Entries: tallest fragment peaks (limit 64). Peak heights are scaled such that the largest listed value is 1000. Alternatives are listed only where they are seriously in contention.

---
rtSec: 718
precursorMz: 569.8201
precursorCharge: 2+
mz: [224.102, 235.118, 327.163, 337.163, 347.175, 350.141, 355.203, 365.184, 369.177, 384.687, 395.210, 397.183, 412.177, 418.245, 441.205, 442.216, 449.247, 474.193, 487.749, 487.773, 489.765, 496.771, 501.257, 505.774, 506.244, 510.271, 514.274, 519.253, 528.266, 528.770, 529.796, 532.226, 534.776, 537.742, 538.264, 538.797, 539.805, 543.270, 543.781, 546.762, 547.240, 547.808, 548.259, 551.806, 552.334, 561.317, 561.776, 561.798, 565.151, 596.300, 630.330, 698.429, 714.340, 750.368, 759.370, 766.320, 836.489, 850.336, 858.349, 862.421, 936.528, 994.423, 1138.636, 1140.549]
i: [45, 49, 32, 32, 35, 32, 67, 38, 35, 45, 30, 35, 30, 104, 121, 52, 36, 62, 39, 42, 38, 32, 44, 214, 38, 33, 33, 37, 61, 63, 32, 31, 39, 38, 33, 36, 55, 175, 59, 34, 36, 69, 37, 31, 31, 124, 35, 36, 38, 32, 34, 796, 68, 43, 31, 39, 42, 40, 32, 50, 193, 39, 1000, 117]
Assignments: {"698.429": "y6", "418.245": "y7(2+) +H", "936.528": "y8 +T", "441.205": "b4", "538.264": "b5 +P", "496.771": "b9(2+)", "561.317": "prec-17(2+)"}
Proposed peptides:
1. TTTHPNALRK, almost certain, 98%
Modifications: none; Molecular formula: C48H83N17O15; Theoretical neutral mass: 1137.6255 Da; Error: +0.2 ppm; Matched intensity: 28%; Bonds covered: 5 of 9; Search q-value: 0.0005; Protein match: Tryptophan halogenase superfamily protein (CCNA_01023, A0A0H3C756); Protein positions: 2-11; Species: Caulobacter vibrioides

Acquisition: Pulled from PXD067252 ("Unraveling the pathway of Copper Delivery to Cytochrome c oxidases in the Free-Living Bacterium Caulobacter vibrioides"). The specimen is from Caulobacter vibrioides NA1000. Sample conditions: strain: NA1000; material: whole cells. enzyme=trypsin. Instrument | timsTOF Pro.